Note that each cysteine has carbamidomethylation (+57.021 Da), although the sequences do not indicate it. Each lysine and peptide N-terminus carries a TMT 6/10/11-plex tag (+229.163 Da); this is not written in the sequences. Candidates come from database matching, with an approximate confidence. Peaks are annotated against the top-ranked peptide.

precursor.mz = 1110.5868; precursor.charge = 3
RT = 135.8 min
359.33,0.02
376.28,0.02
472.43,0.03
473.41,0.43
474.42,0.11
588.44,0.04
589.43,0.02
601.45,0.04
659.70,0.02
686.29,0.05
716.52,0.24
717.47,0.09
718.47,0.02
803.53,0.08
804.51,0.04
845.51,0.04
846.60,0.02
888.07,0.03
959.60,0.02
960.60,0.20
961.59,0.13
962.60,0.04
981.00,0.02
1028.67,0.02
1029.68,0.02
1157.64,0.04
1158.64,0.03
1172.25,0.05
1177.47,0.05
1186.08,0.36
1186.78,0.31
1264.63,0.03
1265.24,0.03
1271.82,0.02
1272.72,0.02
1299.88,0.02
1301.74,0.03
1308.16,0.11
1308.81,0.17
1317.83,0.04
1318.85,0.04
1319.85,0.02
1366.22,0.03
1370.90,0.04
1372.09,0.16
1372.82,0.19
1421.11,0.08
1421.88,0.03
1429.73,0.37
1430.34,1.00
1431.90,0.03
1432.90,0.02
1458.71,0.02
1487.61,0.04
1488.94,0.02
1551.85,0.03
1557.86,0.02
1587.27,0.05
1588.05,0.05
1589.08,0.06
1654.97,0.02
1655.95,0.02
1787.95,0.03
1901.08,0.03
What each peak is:
473.41  y2
1186.08  b17²⁺
716.52  b4
960.60  y6
1372.09  b20²⁺
961.59  y6+i
474.42  y2+i
1308.16  y19²⁺
717.47  b4+i
1421.11  y21-H2O²⁺ or b21-NH3²⁺
803.53  b5
601.45  b3
1370.90  b10
1318.85  y7+i
1317.83  y7
845.51  y5-H2O
804.51  b5+i
588.44  y3
1157.64  b8
1158.64  b8+i
472.43  b2
1655.95  y10-NH3
1028.67  b7
589.43  y3+i
Top hit: ELEDSPQENVSVTEIIKPCDDPK (0.99)
Formula: C135[13C]12H240N31[15N]3O50S | Matched intensity: 45% | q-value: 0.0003 | Protein match: DnaJ homolog subfamily C member 21 (DNAJC21, Q5F1R6) | Protein positions: 426-448 | Precursor neutral mass: 3328.739 Da | Stretches of unproven order: E1-L2, P6-Q7, N9-V10, S11-I16, P18-D20, P22-K23

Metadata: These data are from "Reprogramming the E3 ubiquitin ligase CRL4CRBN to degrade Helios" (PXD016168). Sample origin: Homo sapiens. Conditions of this sample: run type: fraction series; strain: Jurkat; material: cells; health: T-cell acute lymphoblastic leukemia cell line; time: 4 hours; tmt channels: vehicle (DMSO) x3, ALV1 1 µM, ALV2 1 µM; fraction: 12. enzyme=trypsin. The peptide ions were fragmented by CID; the mass spectrometer was Orbitrap Fusion Lumos. Fragments were measured at unit resolution, so match them within 0.5 m/z.